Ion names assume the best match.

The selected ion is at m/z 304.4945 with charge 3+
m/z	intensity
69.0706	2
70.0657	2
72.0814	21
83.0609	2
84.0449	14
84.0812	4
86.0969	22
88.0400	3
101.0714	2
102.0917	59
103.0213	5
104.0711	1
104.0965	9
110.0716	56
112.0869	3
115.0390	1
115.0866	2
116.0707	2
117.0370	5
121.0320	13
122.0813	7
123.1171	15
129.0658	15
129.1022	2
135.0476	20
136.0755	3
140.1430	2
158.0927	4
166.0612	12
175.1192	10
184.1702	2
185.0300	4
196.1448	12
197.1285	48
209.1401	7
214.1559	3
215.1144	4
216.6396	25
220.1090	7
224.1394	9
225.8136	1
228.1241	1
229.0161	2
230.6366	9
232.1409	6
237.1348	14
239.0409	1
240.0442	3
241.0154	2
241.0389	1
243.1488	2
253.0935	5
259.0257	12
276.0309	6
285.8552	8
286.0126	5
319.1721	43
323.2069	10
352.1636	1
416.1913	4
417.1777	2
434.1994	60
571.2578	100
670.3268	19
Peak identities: 175.1192 [y_1], 232.1409 [y_2], 319.1721 [y_3], 434.1994 [y_4], 571.2578 [y_5], 670.3268 [y_6], 158.0927 [y_1-NH3], 215.1144 [y_2-NH3], 416.1913 [y_4-H2O], 417.1777 [y_4-NH3], 224.1394 [b_2-H2O], 323.2069 [b_3-H2O], 230.6366 [b_4-H2O++], 101.0714 [a_1], 214.1559 [a_2], 209.1401 [int. VH-CO], 237.1348 [int. VH], 253.0935 [int. HD], 352.1636 [int. VHD], 72.0814 [imm V], 84.0449 [imm Q-NH3], 86.0969 [imm L/I], 88.0400 [imm D], 110.0716 [imm H], 112.0869 [imm R-NH3]
Best candidate: QIVHDSGR - 99%
Monoisotopic mass: 910.4621 Da | Error: -0.4 ppm | Share of listed intensity explained: 57% | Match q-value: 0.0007 | Protein match: Large ribosomal subunit protein uL2B (RPL2B, P0CX46) | Position in protein: 47-54 | Species: Saccharomyces cerevisiae | Measured neutral mass: 910.462 Da

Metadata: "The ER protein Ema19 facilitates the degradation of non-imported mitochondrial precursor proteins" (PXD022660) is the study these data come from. Organisms in this study: Chlamydomonas reinhardtii and Saccharomyces cerevisiae. Recorded for this sample: material: cell lysate; medium: full medium with 2% glucose; extract: GFP-Trap co-immunoprecipitation, on-bead tryptic digest. For digestion, trypsin was used. Instrument | Q Exactive HF. Note that fragments of known charge are reported as if singly charged.